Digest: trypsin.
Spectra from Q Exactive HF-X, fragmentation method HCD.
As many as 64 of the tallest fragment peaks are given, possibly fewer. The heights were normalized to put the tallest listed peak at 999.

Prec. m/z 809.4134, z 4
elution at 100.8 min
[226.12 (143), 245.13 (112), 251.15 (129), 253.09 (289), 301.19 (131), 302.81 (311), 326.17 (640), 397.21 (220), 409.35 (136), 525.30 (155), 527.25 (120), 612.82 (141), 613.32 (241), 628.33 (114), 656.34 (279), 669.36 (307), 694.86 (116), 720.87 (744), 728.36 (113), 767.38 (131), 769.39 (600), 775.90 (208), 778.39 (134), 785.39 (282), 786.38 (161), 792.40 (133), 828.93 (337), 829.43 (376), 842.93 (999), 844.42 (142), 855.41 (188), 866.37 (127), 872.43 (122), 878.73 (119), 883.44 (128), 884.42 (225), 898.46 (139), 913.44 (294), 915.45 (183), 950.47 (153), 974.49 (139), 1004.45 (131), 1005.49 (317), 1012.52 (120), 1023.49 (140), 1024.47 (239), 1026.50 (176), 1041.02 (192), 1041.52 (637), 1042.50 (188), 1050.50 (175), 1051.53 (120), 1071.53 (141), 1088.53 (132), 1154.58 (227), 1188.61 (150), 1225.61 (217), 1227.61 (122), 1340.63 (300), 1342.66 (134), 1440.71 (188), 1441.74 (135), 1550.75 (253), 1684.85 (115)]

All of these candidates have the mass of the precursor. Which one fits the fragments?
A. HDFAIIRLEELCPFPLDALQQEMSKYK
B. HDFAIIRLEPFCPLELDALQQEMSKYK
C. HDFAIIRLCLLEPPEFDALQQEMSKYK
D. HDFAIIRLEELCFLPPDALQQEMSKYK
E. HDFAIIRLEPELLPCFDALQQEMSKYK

A, namely HDFAIIRLEELCPFPLDALQQEMSKYK. The b and y ions that match come to 20 for A, 12 for B, 12 for C, 16 for D and 12 for E.

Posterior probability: 99%
Peaks accounted for: PF internal = 245.13, b2 = 253.09, PLD internal = 326.17, PLDA internal = 397.21, y4 = 525.30, b10++ = 612.82, y10++ = 613.32, y5 = 656.34, b11++ = 669.36, b12++ = 720.87, y6-H2O = 767.38, b13++ = 769.39, y13++ = 775.90, y6 = 785.39, b14++ = 842.93, y7 = 913.44, b17++ = 1005.49, y8-H2O = 1023.49, y8-NH3 = 1024.47, b18++ = 1041.02, y8 = 1041.52, y9 = 1154.58, y10 = 1225.61, y11 = 1340.63, b12 = 1440.71, b14 = 1684.85